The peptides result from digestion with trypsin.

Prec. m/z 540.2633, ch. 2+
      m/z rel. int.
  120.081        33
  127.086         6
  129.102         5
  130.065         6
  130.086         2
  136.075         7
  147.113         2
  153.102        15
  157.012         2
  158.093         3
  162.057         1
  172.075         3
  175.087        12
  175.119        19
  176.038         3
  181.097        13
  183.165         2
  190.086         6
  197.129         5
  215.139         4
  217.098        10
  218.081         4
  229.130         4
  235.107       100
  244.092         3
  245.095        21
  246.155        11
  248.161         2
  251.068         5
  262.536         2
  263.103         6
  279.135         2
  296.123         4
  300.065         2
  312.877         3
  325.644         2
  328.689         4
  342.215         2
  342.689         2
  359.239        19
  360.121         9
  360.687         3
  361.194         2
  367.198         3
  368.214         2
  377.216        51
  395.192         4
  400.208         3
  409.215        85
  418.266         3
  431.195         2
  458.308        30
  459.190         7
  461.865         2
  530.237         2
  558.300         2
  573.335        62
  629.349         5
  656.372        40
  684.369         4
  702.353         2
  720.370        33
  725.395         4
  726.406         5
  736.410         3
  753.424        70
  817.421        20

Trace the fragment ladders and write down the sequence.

The precursor, m/z 540.2633 with charge state 2+, has neutral mass 1078.512 Da.

y ladder, starting at 19.018 for water plus a proton, read from the C-terminus:
y1 175.119: +156.101 = R
y2 246.155: +71.036 = A
y3 359.239: +113.084 = L/I
y4 458.308: +99.069 = V
y5 573.335: +115.027 = D
y6 720.370: +147.035 = M(+15.99)
y7 817.421: +97.051 = P
Subtract the last y ion from the whole peptide (MH+): 262.10 = a gap (could be D + F, or M + M, in either order)

Putting the steps together: {262.10}PM(+15.99)DVLAR. This is not a full sequence. L stands for leucine or isoleucine, which have the same mass.

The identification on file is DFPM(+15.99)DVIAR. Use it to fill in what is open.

DF accounts for the 262.10 gap (calc. 262.095).
Calculated mass 1078.512 Da; observed 1078.512 Da.

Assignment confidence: 99%
Interpreted peaks: y_1 (175.119), y_2 (246.155), y_3 (359.239), y_4 (458.308), y_5 (573.335), y_6 (720.370), y_6(2+) (360.687), y_7 (817.421), y_7(2+) (409.215), b_2 (263.103), y_1-17 (158.093), y_2-17 (229.130), y_3-17 (342.215), y_6-64 (656.372), y_6-18 (702.353), y_6-64(2+) (328.689), y_7-64 (753.424), y_7-64(2+) (377.216), y_7-18(2+) (400.208), b_2-18 (245.095), a_2 (235.107), int. PM(+15.99)D (360.121), int. PM(+15.99)DV (459.190), F immonium (120.081)